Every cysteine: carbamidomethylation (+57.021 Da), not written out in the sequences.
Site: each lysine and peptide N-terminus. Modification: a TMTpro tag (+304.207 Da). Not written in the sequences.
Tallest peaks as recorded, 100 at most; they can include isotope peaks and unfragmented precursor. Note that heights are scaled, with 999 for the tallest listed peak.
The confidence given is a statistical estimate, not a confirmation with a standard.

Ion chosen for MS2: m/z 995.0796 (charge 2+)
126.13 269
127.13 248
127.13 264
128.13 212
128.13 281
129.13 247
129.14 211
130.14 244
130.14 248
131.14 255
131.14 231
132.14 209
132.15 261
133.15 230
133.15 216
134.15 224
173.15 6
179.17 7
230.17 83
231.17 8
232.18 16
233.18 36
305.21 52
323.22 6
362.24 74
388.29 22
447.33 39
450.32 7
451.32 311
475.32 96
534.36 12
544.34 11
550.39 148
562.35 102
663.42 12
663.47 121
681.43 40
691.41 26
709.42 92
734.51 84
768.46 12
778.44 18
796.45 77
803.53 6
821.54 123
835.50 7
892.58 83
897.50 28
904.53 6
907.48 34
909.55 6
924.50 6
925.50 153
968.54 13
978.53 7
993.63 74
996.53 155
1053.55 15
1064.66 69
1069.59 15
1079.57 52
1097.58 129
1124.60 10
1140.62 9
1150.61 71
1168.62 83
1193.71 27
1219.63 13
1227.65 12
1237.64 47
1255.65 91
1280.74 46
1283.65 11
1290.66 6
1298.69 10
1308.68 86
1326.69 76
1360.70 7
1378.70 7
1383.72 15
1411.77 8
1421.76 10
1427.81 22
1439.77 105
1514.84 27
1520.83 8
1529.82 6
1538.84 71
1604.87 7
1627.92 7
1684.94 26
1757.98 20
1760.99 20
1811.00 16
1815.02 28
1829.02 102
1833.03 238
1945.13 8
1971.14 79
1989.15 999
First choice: GLSFSEATASALVK
Confidence: 0.99
Lower-ranked matches: none
Molecular formula: C77[13C]14H151N17[15N]4O27 | Calculated mass: 1988.1439 Da | Error: +0.4 ppm | Explained intensity: 87% | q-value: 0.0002 | Protein: Gamma-adducin (Add3, Q62847) | Residues: 178-191 | Residues the ladder does not order: A7-T8
Marked peaks:
m/z 126.13: reporter ion
m/z 127.13: reporter ion
m/z 127.13: reporter ion
m/z 128.13: reporter ion
m/z 128.13: reporter ion
m/z 129.13: reporter ion
m/z 129.14: reporter ion
m/z 130.14: reporter ion
m/z 130.14: reporter ion
m/z 131.14: reporter ion
m/z 131.14: reporter ion
m/z 132.14: reporter ion
m/z 132.15: reporter ion
m/z 133.15: reporter ion
m/z 133.15: reporter ion
m/z 134.15: reporter ion
m/z 305.21: tag ion
m/z 362.24: b1
m/z 447.33: a2
m/z 451.32: y1
m/z 475.32: b2
m/z 534.36: a3
m/z 544.34: b3-H2O
m/z 550.39: y2
m/z 562.35: b3
m/z 663.47: y3
m/z 681.43: a4
m/z 691.41: b4-H2O
m/z 709.42: b4
m/z 734.51: y4
m/z 768.46: a5
m/z 778.44: b5-H2O
m/z 796.45: b5
m/z 803.53: y5-H2O
m/z 821.54: y5
m/z 892.58: y6
m/z 897.50: a6
m/z 907.48: b6-H2O
m/z 925.50: b6
m/z 978.53: b7-H2O
m/z 1064.66: y8
m/z 1069.59: a8
m/z 1079.57: b8-H2O
m/z 1097.58: b8
m/z 1140.62: a9
m/z 1150.61: b9-H2O
m/z 1168.62: b9
m/z 1193.71: y9
m/z 1227.65: a10
m/z 1237.64: b10-H2O
m/z 1255.65: b10
m/z 1280.74: y10
m/z 1298.69: a11
m/z 1308.68: b11-H2O
m/z 1326.69: b11
m/z 1411.77: a12
m/z 1421.76: b12-H2O
m/z 1427.81: y11
m/z 1439.77: b12
m/z 1514.84: y12
m/z 1520.83: b13-H2O
m/z 1538.84: b13
m/z 1627.92: y13
m/z 1989.15: precursor

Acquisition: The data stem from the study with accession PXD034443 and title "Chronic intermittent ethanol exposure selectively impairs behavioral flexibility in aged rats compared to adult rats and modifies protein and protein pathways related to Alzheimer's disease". Taxon: Rattus norvegicus. Experimental condition: material: hippocampus; time: young adult (8 weeks old at start); tmt mix: ethanol gavage and water gavage rats; fraction: 11. The proteins were cleaved with trypsin. The measurements were made on Q Exactive HF.